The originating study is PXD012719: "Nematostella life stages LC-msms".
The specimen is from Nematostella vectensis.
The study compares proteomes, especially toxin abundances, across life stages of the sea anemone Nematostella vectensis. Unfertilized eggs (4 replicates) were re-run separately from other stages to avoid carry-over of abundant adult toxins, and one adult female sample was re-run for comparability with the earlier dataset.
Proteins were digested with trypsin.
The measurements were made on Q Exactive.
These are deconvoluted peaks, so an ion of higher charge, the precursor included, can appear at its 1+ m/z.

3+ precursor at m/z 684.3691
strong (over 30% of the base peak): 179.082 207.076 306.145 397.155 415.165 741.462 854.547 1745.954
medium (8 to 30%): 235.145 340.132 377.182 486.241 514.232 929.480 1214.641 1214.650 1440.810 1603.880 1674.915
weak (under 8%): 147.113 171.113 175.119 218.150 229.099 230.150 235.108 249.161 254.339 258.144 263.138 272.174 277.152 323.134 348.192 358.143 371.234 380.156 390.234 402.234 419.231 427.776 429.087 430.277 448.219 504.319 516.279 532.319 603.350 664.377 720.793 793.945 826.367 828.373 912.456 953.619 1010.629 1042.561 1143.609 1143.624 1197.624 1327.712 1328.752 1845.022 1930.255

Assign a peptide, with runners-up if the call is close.
[+43.0058]-YVAAYLLATLGNNKNPSAK [fairly high]

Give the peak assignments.
y17 (1745.954) | b1 (207.076) | b2 (306.145) | a1 (179.082) | y9 (929.480) | y16 (1674.915) | y14 (1440.810) | b3 (377.182) | y15 (1603.880) | y12 (1214.650) | y10 (1042.561) | y4 (402.234) | b4 (448.219) | y11 (1143.609) | internal AYL (348.192) | y18 (1845.022) | internal YL (277.152) | internal AAYL (419.231) | y9-17 (912.456) | internal AY (235.108) | y1 (147.113) | y5 (516.279) | y12-17 (1197.624) | internal YL-28 (249.161) | internal VA (171.113) | y2 (218.150)

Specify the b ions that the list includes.
b1, b2, b3 and b4.

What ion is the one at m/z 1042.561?
Peak m/z 1042.561 -> y10: the last 10 residues (LGNNKNPSAK), charge 1+.

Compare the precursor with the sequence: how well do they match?
The mass error is +0.4 ppm, as the calculated m/z is 684.3689.

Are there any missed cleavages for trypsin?
Total missed: 1 (after K14).